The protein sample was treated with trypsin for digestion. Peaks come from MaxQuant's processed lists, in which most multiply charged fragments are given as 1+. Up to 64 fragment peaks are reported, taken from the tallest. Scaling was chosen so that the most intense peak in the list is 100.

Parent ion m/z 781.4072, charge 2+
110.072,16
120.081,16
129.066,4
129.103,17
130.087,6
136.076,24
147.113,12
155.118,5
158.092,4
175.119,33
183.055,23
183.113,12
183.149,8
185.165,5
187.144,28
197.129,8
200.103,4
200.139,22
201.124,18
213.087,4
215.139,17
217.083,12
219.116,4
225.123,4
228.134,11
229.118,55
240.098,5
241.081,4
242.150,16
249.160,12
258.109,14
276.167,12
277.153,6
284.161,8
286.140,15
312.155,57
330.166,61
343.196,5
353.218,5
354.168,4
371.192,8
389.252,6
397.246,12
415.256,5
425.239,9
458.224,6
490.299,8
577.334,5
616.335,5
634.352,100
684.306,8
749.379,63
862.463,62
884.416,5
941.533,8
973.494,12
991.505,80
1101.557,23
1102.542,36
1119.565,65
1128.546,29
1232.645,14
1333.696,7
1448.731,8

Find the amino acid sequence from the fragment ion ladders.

Precursor neutral mass is 1560.800 Da (m/z 781.4072, charge state 2+).

y series | from C-terminus | start H2O + H+ (19.018):
y1 175.119: +156.101 = R
y2 276.167: +101.048 = T
y3 389.252: +113.085 = L/I
y4 490.299: +101.047 = T
y5 577.334: +87.035 = S
y6 634.352: +57.018 = G
y7 749.379: +115.027 = maybe D
y8 862.463: +113.084 = L/I
y9 991.505: +129.042 = E
y10 1119.565: +128.060 = Q
y11 1232.645: +113.080 = L/I
y12 1333.696: +101.051 = T
y13 1448.731: +115.035 = D
Remainder from the last y ion to MH+: 113.08 = L/I

The b series is read from the N-terminus and starts from a proton (1.007):
b2 229.118: +228.111 = tentatively D + L/I, or E + V, or M + P, order unknown
b3 330.166: +101.048 = T

Partial sequence: LDTLQEL[115.027 Da]GSTLTR. I and L are not distinguished.

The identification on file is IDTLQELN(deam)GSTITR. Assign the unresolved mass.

115.027 = N(deam) (calculated 115.027)
The whole peptide comes to 1560.800 Da, against 1560.800 measured.

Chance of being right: 0.99
Ions assigned:
mz,ion
175.119,y1
276.167,y2
389.252,y3
490.299,y4
577.334,y5
634.352,y6
749.379,y7
862.463,y8
991.505,y9
1119.565,y10
1232.645,y11
1333.696,y12
1448.731,y13
229.118,b2
330.166,b3
158.092,y1-NH3
973.494,y9-H2O
1101.557,y10-H2O
1102.542,y10-NH3
312.155,b3-H2O
425.239,b4-H2O
201.124,a2
187.144,internal TL-CO
197.129,internal TL-H2O
215.139,internal TL
217.083,internal DT
240.098,internal QE-H2O
242.150,internal LQ
258.109,internal QE
286.140,internal LN(deam)G
343.196,internal TLQ
371.192,internal LQE
458.224,internal DTLQ